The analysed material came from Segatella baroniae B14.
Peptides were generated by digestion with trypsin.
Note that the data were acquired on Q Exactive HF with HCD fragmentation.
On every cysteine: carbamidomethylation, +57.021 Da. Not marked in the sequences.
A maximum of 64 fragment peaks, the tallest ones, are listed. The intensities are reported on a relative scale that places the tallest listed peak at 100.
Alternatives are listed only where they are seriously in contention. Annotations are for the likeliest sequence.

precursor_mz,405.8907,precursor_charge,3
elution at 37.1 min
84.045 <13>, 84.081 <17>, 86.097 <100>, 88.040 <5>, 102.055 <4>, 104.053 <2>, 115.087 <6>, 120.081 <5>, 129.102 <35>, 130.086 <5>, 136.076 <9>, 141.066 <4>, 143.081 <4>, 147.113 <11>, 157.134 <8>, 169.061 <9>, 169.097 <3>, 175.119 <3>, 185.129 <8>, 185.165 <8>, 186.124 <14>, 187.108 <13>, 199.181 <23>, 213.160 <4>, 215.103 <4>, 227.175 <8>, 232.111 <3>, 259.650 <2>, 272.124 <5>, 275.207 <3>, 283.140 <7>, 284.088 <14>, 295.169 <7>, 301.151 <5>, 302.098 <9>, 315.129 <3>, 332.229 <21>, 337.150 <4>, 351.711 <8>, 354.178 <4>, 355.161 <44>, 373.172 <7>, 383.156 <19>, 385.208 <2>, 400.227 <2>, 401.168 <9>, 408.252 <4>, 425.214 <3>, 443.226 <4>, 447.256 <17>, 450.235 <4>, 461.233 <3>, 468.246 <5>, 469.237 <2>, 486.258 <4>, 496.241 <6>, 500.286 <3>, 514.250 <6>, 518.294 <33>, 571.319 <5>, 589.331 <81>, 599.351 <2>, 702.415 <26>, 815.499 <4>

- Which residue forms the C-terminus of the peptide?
  Lysine, i.e. K.

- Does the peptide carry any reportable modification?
  None to report.

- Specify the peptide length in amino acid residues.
  Residue count: 12.

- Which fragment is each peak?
  147.11: y1 | 275.21: y2 | 332.23: y3 | 447.26: y4 | 518.29: y5 | 259.65: y5++ | 589.33: y6 | 295.17: y6++ | 702.42: y7 | 351.71: y7++ | 815.50: y8 | 408.25: y8++ | 302.10: b3 | 401.17: b4 | 514.25: b5 | 129.10: y1-H2O | 130.09: y1-NH3 | 500.29: y5-H2O | 571.32: y6-H2O | 169.06: b2-H2O | 284.09: b3-H2O | 383.16: b4-H2O | 496.24: b5-H2O | 102.06: a1 | 373.17: a4 | 486.26: a5 | 115.09: internal AA-CO | 143.08: internal AA | 157.13: internal IA-CO | 185.13: internal IA | 185.17: internal VI-CO | 186.12: internal GK | 187.11: internal DV-CO | 199.18: internal II-CO | 213.16: internal VI | 215.10: internal DV | 227.18: internal II | 272.12: internal GDV | 301.15: internal DGK | 315.13: internal AADG | 385.21: internal GDVI | 84.05: immonium E-H2O | 84.08: immonium K-NH3 | 86.10: immonium L/I | 88.04: immonium D

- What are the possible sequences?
  EGDVIIAADGKK - near certain

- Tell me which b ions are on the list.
  b3, b4 and b5.

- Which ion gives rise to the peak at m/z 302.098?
  At m/z 302.098 the ion is b3, which denotes the first 3 residues (EGD), charge 1+.

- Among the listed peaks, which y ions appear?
  y1, y2, y3, y4, y5, y6, y7 and y8.

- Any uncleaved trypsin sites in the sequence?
  It contains 1, located after K11.